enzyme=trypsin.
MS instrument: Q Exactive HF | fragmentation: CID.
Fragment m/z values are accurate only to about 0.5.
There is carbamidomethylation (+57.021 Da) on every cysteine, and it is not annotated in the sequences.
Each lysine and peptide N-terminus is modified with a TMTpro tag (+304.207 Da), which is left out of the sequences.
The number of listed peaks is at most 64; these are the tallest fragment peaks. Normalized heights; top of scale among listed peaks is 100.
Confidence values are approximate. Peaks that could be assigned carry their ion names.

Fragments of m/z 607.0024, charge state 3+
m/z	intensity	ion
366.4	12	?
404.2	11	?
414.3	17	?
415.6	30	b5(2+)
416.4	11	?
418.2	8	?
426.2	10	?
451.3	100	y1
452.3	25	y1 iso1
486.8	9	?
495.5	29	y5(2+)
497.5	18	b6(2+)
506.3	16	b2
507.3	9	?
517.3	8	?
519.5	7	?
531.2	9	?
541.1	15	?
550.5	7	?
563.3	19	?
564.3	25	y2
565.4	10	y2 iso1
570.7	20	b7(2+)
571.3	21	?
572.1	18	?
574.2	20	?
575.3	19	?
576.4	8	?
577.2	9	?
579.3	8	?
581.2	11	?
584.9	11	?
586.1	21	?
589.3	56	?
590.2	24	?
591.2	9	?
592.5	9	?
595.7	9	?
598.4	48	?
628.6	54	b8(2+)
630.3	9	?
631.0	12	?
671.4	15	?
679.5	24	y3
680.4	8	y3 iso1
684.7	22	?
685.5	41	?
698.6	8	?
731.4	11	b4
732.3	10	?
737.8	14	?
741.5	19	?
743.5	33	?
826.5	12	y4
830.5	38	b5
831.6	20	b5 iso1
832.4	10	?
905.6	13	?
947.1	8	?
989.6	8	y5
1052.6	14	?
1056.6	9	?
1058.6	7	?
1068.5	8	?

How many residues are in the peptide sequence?
10 residues long.

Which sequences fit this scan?
  SNPQVYM[Oxidation]DIK: very strong

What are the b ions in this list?
b2, b4, b5, b6, b7 and b8.